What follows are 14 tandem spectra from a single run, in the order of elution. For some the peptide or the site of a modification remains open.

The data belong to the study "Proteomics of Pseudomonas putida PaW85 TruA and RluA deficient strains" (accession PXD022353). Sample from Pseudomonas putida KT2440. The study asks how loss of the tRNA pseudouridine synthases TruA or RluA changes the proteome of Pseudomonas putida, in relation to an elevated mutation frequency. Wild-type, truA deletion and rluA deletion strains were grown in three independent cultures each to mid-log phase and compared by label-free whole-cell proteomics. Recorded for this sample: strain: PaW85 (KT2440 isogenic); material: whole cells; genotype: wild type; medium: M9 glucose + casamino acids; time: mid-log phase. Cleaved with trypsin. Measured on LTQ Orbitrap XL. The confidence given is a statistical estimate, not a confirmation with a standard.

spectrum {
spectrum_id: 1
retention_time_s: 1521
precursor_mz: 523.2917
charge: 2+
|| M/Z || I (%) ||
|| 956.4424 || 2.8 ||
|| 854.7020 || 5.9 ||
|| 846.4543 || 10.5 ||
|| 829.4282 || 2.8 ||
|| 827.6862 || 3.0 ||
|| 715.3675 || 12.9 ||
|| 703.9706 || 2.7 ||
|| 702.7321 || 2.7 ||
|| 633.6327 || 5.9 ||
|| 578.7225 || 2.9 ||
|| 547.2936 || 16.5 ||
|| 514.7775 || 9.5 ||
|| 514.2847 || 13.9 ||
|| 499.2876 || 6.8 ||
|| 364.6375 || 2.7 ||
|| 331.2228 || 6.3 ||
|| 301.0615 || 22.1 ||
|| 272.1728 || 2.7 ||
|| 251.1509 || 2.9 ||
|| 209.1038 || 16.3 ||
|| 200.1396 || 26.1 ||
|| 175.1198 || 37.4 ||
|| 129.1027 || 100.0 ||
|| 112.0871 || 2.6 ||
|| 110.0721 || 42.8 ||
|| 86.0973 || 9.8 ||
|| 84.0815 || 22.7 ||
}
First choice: AKLADSERR (98%)
Source protein: Nucleotide pyrophosphohydrolase (PP_0579, Q88QB5); Residues whose order the peaks leave open: A1-K2, L3-D5, S6-E7
Identified fragments:
175.1198  y1
331.2228  y2
547.2936  y4
846.4543  y7
200.1396  b2
499.2876  b5
715.3675  b7
829.4282  y7-NH3
514.2847  prec-H2O(2+)
514.7775  prec-NH3(2+)
84.0815  Imm-K-NH3
86.0973  Imm-L/I
112.0871  Imm-R-NH3

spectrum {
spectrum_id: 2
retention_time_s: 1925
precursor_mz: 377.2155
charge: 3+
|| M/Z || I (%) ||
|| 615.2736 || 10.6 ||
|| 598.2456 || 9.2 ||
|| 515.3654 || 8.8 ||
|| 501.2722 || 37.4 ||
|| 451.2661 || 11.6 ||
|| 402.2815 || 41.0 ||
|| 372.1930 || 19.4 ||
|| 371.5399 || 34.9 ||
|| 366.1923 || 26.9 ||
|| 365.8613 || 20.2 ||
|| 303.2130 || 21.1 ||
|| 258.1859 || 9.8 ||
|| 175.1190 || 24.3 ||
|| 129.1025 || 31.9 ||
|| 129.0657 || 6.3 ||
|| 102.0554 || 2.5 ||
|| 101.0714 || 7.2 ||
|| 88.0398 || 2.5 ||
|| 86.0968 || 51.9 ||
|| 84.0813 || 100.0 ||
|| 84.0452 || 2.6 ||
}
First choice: KGAENDLVKR (99%)
Source protein: Glyceraldehyde-3-phosphate dehydrogenase (gapB, Q88KZ0); Residues whose order the peaks leave open: G2-D6
Identified fragments:
175.1190  y1
303.2130  y2
402.2815  y3
515.3654  y4
258.1859  y4(2+)
501.2722  y9(2+)
615.2736  b6
598.2456  b6-NH3
371.5399  prec-NH3(3+)
101.0714  int GA-CO
129.0657  int GA
84.0452  Imm-E-H2O
84.0813  Imm-K-NH3
86.0968  Imm-L/I
88.0398  Imm-D
102.0554  Imm-E

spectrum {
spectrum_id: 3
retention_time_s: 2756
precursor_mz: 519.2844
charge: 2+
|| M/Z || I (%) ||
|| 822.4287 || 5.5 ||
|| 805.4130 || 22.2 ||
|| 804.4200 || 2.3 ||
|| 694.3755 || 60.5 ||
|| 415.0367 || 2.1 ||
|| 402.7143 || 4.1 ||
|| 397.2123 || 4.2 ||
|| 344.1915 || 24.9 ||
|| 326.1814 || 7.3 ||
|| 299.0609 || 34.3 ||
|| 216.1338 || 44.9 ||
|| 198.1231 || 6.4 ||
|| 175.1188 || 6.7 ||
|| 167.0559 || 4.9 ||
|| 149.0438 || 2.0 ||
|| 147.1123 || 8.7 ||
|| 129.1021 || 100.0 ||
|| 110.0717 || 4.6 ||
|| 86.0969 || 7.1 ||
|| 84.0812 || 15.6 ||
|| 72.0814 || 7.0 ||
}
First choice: SKQPSLSYK (99%)
Source protein: Phosphoribosylformylglycinamidine cyclo-ligase (purM, Q88MA9); Residues whose order the peaks leave open: S1-K2, P4-Y8
Identified fragments:
147.1123  y1
694.3755  y6
822.4287  y7
216.1338  b2
344.1915  b3
129.1021  y1-H2O
804.4200  y7-H2O
805.4130  y7-NH3
402.7143  y7-H2O(2+)
198.1231  b2-H2O
326.1814  b3-H2O
84.0812  Imm-K-NH3
86.0969  Imm-L/I

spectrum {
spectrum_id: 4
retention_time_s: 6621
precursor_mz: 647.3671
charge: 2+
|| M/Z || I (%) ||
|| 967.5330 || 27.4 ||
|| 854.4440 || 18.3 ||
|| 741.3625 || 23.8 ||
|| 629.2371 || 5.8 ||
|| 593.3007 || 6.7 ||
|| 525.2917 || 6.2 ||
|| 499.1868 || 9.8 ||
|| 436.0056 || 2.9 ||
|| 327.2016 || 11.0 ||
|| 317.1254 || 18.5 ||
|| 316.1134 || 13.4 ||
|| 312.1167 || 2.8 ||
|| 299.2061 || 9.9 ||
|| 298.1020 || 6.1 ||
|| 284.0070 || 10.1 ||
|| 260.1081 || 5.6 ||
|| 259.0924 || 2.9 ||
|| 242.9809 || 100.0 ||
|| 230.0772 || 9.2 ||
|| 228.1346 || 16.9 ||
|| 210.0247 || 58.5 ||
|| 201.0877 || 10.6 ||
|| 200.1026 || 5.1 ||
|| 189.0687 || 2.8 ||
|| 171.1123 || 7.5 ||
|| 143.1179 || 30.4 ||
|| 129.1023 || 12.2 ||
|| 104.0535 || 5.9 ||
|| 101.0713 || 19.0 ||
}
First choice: GIGVLITDHNVR (99%)
Residues whose order the peaks leave open: G1-I2, T7-D8, H9-R12
Identified fragments:
525.2917  y4
741.3625  y6
854.4440  y7
967.5330  y8
171.1123  b2
228.1346  b3
327.2016  b4
143.1179  a2
299.2061  a4

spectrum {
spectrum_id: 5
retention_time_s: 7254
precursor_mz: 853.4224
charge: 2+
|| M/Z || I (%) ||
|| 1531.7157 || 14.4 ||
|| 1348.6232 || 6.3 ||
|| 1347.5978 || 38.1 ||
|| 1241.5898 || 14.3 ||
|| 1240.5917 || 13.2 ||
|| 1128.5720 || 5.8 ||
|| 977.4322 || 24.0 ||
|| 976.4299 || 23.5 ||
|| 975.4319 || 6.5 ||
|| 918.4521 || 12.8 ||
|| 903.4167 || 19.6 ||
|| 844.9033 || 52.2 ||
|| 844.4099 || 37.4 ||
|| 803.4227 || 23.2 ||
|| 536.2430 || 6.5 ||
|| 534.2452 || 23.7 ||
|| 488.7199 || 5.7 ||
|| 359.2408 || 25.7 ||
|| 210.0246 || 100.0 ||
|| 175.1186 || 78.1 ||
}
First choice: MGVC(cam)LARDESVELAR (90%)
Source protein: Formate-dependent phosphoribosylglycinamide formyltransferase (purT, Q88MW1); Residues whose order the peaks leave open: M1-R7, E9-E12, L13-A14
Identified fragments:
175.1186  y1
359.2408  y3
803.4227  y7
918.4521  y8
903.4167  b8
1347.5978  b12
1531.7157  b14
1128.5720  y10-NH3
844.4099  prec-H2O(2+)
844.9033  prec-NH3(2+)

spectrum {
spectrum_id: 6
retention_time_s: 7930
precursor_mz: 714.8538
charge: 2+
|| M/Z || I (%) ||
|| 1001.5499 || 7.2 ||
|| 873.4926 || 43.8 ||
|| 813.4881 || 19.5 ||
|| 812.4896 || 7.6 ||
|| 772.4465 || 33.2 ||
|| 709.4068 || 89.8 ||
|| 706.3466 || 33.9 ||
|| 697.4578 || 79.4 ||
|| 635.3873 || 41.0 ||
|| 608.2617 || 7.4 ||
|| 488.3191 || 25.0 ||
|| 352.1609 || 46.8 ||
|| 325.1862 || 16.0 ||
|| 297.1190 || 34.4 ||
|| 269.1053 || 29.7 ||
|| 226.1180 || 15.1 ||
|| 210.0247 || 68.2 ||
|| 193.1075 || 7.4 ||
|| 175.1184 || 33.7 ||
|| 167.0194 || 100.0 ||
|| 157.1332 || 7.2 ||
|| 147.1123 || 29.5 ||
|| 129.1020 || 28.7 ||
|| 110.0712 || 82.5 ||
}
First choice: (pyro)-QQGMQTHFTVLR (99%)
Source protein: UDP-N-acetylmuramate--L-alanine ligase (murC, Q88N75); Residues whose order the peaks leave open: Q1-G3, T9-L11
Identified fragments:
175.1184  y1
488.3191  y4
635.3873  y5
772.4465  y6
873.4926  y7
1001.5499  y8
297.1190  b3
706.3466  prec-NH3(2+)
110.0712  Imm-H

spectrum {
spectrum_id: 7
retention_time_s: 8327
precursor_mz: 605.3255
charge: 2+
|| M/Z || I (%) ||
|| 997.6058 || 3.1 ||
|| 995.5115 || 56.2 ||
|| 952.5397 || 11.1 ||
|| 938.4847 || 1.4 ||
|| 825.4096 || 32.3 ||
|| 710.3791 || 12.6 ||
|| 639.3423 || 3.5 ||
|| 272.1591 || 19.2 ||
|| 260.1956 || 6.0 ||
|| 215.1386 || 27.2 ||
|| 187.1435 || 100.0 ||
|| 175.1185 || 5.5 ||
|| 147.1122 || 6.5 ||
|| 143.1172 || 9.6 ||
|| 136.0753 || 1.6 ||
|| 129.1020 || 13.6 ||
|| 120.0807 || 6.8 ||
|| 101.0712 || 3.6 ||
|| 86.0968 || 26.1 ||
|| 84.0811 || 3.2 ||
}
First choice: TLGIDASTLYR (99%)
Source protein: Alginate biosynthesis transcriptional regulatory protein AlgB (algB, Q88RJ6); Residues whose order the peaks leave open: T1-L2, S7-Y10
Identified fragments:
175.1185  y1
639.3423  y5
710.3791  y6
825.4096  y7
938.4847  y8
995.5115  y9
215.1386  b2
272.1591  b3
187.1435  a2
86.0968  Imm-L/I
136.0753  Imm-Y

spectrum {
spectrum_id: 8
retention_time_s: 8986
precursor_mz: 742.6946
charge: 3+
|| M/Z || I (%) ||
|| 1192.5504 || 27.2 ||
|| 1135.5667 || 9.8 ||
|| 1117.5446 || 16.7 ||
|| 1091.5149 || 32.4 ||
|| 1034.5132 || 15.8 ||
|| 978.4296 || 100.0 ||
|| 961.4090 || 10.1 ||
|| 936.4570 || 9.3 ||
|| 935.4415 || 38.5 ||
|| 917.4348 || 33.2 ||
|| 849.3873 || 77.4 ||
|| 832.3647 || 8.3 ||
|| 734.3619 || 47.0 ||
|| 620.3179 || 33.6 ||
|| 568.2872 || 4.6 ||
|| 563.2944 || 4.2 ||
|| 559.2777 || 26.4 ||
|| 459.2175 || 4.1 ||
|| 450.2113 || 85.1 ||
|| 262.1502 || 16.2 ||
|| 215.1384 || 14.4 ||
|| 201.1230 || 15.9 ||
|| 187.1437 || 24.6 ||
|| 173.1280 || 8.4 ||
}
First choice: LSFDKDAGTVTLEDNGIGMSR (99%)
Source protein: Chaperone protein HtpG (htpG, Q88FB9); Residues whose order the peaks leave open: L1-S2, F3-T9, S20-R21
Identified fragments:
262.1502  y2
450.2113  y4
563.2944  y5
620.3179  y6
734.3619  y7
849.3873  y8
978.4296  y9
1091.5149  y10
1192.5504  y11
201.1230  b2
935.4415  b9
1034.5132  b10
1135.5667  b11
568.2872  b11(2+)
917.4348  b18(2+)
832.3647  y8-NH3
961.4090  y9-NH3
459.2175  b9-H2O(2+)
1117.5446  b11-H2O
559.2777  b11-H2O(2+)
173.1280  a2
187.1437  int TL-CO
215.1384  int TL

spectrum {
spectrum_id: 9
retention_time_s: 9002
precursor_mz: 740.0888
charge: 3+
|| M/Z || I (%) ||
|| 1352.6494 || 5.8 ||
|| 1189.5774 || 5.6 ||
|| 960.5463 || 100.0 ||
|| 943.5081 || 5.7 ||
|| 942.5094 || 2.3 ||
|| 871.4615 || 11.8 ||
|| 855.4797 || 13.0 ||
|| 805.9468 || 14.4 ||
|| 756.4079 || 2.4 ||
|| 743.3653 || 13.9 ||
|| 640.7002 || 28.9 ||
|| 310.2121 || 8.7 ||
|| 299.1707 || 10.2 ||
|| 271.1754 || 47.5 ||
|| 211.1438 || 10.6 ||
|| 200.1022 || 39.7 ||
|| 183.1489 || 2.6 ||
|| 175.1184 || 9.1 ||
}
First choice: AAGVPLVVAVNKIDKPGADLDR (45%) or AAGVPLVVAVNKIDKPGADIDR (45%)
Identified fragments (first sequence):
175.1184  y1
743.3653  y7
871.4615  y8
756.4079  y14(2+)
805.9468  y15(2+)
855.4797  y16(2+)
960.5463  y18(2+)
200.1022  b3
299.1707  b4
271.1754  a4
183.1489  int PL-CO
211.1438  int PL
310.2121  int VPL

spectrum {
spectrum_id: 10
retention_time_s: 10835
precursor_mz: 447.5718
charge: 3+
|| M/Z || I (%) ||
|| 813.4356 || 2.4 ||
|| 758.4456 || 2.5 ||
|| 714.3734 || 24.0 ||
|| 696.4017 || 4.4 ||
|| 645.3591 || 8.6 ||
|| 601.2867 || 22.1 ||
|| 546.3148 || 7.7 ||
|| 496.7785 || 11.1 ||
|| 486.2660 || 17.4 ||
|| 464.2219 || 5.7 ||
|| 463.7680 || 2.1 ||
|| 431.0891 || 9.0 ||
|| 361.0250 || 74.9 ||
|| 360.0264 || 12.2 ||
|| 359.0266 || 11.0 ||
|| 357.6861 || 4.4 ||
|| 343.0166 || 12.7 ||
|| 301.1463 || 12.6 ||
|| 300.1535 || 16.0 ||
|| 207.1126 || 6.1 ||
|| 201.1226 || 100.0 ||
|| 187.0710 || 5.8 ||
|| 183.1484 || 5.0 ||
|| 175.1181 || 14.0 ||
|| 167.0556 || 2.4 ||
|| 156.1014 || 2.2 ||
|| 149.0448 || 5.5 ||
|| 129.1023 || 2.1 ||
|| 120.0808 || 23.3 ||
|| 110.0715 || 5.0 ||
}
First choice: DIDALVLHMASR (99%)
Source protein: UDP-N-acetylenolpyruvoylglucosamine reductase (murB, Q88LM5); Residues whose order the peaks leave open: D1-A4, M9-S11
Identified fragments:
175.1181  y1
464.2219  y4
601.2867  y5
301.1463  y5(2+)
714.3734  y6
357.6861  y6(2+)
813.4356  y7
463.7680  y8(2+)
201.1226  a2
187.0710  int DA
300.1535  int IDA
110.0715  Imm-H

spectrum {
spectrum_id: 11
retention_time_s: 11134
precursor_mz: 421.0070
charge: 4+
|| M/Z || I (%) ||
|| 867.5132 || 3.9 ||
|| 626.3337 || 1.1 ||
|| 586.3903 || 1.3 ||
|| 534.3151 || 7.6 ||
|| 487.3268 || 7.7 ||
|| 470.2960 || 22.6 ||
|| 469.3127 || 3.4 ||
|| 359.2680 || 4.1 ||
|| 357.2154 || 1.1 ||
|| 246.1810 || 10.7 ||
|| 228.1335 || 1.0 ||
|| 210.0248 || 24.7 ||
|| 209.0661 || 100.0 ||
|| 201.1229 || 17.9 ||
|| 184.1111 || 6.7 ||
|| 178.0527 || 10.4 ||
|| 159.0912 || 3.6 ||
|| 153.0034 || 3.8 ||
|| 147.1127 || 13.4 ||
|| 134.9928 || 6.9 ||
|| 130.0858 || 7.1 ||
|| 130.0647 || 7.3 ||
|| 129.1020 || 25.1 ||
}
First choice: DLKLPKDWVVQIVK (99%)
Source protein: Amino-acid ABC transporter-binding protein YhdW (yhdW, Q88NB5); Residues whose order the peaks leave open: D1-K3, P5-V9
Identified fragments:
147.1127  y1
246.1810  y2
359.2680  y3
487.3268  y4
586.3903  y5
357.2154  b3
470.2960  b4
129.1020  y1-H2O
130.0858  y1-NH3
469.3127  y4-H2O
201.1229  a2
626.3337  int PKDWV
159.0912  Imm-W

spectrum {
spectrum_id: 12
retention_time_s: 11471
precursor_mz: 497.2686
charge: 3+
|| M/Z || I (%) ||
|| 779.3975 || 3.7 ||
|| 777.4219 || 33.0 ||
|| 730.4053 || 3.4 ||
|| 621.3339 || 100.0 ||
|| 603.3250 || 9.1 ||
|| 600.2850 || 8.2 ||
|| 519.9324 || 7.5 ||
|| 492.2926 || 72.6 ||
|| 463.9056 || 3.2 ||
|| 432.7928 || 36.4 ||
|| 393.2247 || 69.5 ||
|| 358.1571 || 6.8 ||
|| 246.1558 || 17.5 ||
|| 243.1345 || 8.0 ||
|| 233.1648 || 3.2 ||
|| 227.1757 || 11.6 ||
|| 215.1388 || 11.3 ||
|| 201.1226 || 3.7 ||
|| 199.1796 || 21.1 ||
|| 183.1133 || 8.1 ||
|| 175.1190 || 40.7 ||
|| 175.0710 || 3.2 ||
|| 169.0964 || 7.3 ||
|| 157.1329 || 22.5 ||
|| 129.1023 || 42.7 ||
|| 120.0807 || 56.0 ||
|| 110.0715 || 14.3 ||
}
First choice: LLEDELGVEVFAR (99%)
Source protein: Transcriptional dual regulator / CysB-O-acetyl-L-serine (cysB, Q88KG3); Residues whose order the peaks leave open: E3-E5, G7-V8
Identified fragments:
175.1190  y1
246.1558  y2
393.2247  y3
492.2926  y4
621.3339  y5
777.4219  y7
227.1757  b2
600.2850  b5
603.3250  y5-H2O
199.1796  a2
215.1388  int LE-CO
243.1345  int LE
120.0807  Imm-F

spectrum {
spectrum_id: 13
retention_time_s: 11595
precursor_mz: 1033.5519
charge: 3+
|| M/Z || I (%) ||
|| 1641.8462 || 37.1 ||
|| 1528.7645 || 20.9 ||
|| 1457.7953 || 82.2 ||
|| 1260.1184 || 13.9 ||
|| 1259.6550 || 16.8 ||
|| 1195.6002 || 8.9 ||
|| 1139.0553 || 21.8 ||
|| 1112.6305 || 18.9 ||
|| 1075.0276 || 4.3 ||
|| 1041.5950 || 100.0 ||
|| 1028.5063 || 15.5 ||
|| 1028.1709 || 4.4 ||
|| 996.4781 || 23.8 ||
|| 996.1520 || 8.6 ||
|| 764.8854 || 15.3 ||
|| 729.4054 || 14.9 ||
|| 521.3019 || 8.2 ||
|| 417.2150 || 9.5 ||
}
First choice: IIQQLEAEQMSKEIPTFAPGDTVVVQVK (30%) or IIQQIEAEQMSKEIPTFAPGDTVVVQVK (30%) or none of these (40%)
Identified fragments (first sequence):
1041.5950  y10
521.3019  y10(2+)
1112.6305  y11
1457.7953  y14
729.4054  y14(2+)
1528.7645  b13
764.8854  b13(2+)
1641.8462  b14
417.2150  int PTFA

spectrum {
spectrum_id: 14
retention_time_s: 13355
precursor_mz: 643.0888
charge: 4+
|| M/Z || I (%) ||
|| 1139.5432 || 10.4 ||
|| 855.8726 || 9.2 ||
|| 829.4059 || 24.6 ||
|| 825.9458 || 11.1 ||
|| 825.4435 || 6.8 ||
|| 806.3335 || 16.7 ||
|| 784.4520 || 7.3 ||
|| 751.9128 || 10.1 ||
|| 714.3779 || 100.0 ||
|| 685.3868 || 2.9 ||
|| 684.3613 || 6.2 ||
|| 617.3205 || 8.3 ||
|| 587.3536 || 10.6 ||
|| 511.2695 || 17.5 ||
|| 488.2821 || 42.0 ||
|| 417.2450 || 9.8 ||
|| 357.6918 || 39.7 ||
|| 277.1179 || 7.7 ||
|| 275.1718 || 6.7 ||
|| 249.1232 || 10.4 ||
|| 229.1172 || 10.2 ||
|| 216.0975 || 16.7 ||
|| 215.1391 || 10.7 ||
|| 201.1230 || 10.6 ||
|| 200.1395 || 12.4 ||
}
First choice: TNLDKLVIDLETNGTLDPEEAIR (90%)
Source protein: DNA-directed RNA polymerase subunit alpha (rpoA, Q88QL1); Residues whose order the peaks leave open: T1-N2, L3-L6, I8-L16, E20-R23
Identified fragments:
488.2821  y4
617.3205  y5
714.3779  y6
357.6918  y6(2+)
829.4059  y7
216.0975  b2
685.3868  b6
784.4520  b7
201.1230  int LD-CO
215.1391  int TL
229.1172  int LD